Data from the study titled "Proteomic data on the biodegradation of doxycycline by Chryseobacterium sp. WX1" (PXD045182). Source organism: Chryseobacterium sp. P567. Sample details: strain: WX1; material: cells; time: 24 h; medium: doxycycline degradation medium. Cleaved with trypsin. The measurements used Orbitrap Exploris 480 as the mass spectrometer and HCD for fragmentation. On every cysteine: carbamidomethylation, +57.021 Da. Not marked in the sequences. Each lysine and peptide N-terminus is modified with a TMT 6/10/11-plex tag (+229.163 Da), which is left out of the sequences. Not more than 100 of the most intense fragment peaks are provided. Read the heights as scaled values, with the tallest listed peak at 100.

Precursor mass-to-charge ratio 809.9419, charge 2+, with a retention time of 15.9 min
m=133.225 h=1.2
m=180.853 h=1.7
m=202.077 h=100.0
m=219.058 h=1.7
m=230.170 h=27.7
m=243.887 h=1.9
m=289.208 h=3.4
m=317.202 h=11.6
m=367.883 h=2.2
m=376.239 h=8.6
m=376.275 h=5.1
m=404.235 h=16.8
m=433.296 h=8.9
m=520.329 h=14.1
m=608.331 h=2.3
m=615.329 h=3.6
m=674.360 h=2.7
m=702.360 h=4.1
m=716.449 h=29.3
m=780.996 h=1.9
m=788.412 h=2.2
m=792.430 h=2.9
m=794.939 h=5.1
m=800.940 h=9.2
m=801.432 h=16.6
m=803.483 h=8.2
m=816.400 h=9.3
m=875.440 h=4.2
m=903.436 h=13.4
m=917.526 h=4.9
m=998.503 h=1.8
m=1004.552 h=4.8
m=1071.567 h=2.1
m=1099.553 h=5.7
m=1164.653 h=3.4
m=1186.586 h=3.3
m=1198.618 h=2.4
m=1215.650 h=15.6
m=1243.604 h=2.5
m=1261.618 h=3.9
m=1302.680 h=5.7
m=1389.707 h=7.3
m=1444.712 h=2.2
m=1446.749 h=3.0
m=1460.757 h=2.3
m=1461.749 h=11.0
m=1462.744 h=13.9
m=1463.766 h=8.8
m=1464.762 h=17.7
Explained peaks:
mz,ion
376.275,y1
433.296,y2
520.329,y3
716.449,y5
803.483,y6
917.526,y7
1004.552,y8
1215.650,y10
608.331,y10++
1302.680,y11
317.202,b1
404.235,b2
615.329,b4
702.360,b5
816.400,b6
903.436,b7
1099.553,b9
1186.586,b10
1243.604,b11
1198.618,y10-NH3
289.208,a1
376.239,a2
788.412,a6
875.440,a7
1071.567,a9
800.940,precursor-H2O++
801.432,precursor-NH3++
230.170,cleaved tag
Possible identities:
1. SSPNSNSPVSGK	secure, 99%
Mods: only the fixed ones; Monoisotopic mass: 1617.8728 Da; Backbone bonds with an ion: 9 of 11; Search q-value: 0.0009; Precursor neutral mass: 1617.869 Da; Termini: one end was not made by the enzyme; Order not shown by the fragments: P3-N4, P8-V9